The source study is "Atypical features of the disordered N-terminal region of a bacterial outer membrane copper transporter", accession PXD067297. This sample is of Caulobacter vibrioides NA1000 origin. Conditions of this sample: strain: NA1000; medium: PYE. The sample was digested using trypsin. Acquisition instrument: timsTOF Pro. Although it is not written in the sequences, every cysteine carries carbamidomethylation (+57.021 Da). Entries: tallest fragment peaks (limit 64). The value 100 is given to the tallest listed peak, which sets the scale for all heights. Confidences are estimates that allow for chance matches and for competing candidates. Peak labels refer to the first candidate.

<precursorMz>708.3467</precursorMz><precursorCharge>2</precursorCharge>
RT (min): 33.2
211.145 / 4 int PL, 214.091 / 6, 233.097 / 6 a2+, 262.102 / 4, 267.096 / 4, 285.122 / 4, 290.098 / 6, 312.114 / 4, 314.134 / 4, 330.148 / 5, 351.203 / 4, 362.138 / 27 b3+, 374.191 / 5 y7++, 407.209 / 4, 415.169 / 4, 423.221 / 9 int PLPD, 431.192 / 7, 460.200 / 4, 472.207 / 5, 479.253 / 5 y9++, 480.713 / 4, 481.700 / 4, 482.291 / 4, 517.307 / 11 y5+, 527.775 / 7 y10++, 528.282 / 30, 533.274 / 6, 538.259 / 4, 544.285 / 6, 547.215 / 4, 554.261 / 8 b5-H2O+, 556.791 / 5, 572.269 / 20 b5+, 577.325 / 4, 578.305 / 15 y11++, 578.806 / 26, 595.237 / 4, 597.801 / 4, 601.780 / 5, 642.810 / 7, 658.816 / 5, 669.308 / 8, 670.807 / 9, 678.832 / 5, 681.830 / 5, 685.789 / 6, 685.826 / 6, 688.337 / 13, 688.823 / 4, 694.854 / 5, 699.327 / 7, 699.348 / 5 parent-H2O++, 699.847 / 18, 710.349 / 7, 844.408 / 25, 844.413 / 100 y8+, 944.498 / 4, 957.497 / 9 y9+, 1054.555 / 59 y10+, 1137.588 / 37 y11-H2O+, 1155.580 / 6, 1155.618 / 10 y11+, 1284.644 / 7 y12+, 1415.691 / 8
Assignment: METPLPDDSALAR - 99%
Formula: C59H98N16O22S
Theoretical neutral mass: 1414.6762 Da
Error: +1.8 ppm
Explained intensity: 51%
Bonds covered: 7 of 12
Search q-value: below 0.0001
Protein match: Hybrid CAP effector domain/patatin phospholipase protein (CCNA_02253, A0A0H3C8L6)
Organism: Caulobacter vibrioides
Order taken from the database: S9-R13